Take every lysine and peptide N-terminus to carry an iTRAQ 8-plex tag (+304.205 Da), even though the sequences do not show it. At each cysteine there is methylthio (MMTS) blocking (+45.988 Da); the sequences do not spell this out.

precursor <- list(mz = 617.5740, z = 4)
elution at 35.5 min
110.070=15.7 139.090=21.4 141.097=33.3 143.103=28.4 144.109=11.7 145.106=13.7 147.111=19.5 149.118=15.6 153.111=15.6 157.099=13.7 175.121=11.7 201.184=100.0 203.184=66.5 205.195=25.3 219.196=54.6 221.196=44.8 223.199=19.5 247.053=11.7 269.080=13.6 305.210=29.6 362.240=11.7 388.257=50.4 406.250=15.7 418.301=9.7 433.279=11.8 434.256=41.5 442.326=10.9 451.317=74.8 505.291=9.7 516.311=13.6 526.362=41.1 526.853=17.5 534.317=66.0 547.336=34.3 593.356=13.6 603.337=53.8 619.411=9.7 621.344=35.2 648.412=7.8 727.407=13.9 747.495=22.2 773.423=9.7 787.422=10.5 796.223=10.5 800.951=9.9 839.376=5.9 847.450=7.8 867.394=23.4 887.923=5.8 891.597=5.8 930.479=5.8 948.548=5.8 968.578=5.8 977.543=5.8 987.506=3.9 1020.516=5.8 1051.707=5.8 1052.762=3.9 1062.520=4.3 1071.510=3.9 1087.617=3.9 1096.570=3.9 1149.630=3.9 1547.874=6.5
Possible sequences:
  TQSPCFGDDDPAKK, firm
Theoretical neutral mass: 2466.2651 Da
Matched intensity: 30%
Bonds covered: 7 of 13
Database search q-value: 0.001
Neutral mass: 2466.267 Da
Assigned peaks: {"y1 +K": 451.317, "y4 +PAK": 1051.707, "y4 2+": 526.362, "y8 2+": 727.407, "y9 2+ +F": 800.951, "b2 +TQ": 534.317, "b3 +S": 621.344, "b5 +PC": 867.394, "b7 +FG": 1071.510, "b2-H2O": 516.311, "b3-H2O": 603.337, "a3": 593.356, "cleaved tag": 305.210}

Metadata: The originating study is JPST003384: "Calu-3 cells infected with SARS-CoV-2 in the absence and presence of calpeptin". The origin of the sample is Homo sapiens. Conditions of this sample: strain: Calu-3; material: cells. The protein sample was treated with trypsin for digestion. The instrument was TripleTOF 5600.